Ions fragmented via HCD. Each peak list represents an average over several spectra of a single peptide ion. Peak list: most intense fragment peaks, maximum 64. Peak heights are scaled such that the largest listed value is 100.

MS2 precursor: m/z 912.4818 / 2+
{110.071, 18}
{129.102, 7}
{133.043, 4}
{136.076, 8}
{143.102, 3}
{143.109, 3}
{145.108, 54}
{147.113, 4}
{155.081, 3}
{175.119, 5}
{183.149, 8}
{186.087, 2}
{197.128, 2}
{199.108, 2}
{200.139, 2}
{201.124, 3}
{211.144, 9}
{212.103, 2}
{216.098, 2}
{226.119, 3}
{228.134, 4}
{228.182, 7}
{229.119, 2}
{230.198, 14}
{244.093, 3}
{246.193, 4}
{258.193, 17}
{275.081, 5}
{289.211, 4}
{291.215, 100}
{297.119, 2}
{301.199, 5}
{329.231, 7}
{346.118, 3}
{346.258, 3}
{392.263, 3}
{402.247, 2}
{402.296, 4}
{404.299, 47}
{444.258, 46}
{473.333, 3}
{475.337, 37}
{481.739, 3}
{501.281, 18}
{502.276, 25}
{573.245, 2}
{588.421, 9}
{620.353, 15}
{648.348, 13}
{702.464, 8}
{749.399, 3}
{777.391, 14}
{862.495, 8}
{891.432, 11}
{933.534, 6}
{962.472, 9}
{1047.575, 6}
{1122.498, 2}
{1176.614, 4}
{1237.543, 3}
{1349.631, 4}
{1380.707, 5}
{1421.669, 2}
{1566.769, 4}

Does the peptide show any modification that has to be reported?
Yes, as follows: an iTRAQ 4-plex tag on the N-terminus, carbamidomethylation on C9 and an iTRAQ 4-plex tag on K14.

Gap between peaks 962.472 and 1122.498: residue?
It works out to 160.026, which fits cysteine (C) with carbamidomethylation (residue mass 160.031).

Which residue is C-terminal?
The residue is lysine (K).

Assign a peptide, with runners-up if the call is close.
{"(itraq4)-IADGFENAC(cam)NIALK(itraq4)": "99%"}

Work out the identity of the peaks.
291.215,y1
404.299,y2
475.337,y3
588.421,y4
702.464,y5
862.495,y6
933.534,y7
1047.575,y8
1176.614,y9
1380.707,y11
1566.769,y13
258.193,b1
329.231,b2
444.258,b3
501.281,b4
648.348,b5
777.391,b6
891.432,b7
962.472,b8
1122.498,b9
1349.631,b11
230.198,a1
620.353,a5
749.399,a6
186.087,int(NA)
200.139,int(NI-CO)
216.098,int(EN-CO)
228.134,int(NI)
244.093,int(EN)
275.081,int(C(cam)N)
346.118,int(NAC(cam))
133.043,imm C(cam)
145.108,cleaved tag

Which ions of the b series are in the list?
b1, b2, b3, b4, b5, b6, b7, b8, b9 and b11.

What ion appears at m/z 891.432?
The ion at m/z 891.432 is b7, corresponding to the first 7 residues (IADGFEN), charge 1+.